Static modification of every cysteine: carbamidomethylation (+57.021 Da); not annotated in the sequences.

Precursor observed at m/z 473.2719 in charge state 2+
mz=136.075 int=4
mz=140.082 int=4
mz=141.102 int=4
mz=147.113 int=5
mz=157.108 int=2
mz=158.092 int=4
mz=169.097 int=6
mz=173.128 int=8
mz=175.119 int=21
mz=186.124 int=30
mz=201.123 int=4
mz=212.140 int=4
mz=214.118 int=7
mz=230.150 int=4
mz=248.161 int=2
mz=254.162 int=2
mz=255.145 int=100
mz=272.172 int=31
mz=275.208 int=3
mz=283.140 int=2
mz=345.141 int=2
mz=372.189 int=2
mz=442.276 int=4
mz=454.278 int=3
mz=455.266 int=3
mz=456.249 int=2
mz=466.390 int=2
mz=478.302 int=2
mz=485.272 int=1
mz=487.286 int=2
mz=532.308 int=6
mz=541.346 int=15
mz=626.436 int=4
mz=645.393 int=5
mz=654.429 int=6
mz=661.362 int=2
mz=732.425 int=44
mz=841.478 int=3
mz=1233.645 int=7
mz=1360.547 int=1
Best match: NVSLGNITK
Estimated confidence: very high, 99%
Mods: none
Precursor mass error: +0.2 ppm
Matched intensity: 30%
Bond coverage: 5 of 8
Residues whose order the peaks leave open: N1-V2, G5-I7
Matched peaks: 147.113 y1 | 248.161 y2 | 532.308 y5 | 645.393 y6 | 732.425 y7 | 214.118 b2 | 230.150 y2-H2O | 283.140 b3-H2O | 186.124 a2 | 372.189 internal SLGN

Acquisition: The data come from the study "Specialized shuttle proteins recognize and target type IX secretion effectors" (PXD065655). Derived from Flavobacterium johnsoniae. Conditions of this sample: strain: CJ1827 (streptomycin-resistant derivative of ATCC 17061); material: cell lysate; medium: Casitone Yeast Extract (CYE); extract: anti-GFP co-immunoprecipitation after DSSO cross-linking. Protease for the digest: trypsin. Note that the instrument was Q Exactive Plus. Charge deconvolution was applied to those fragments whose charge was readable.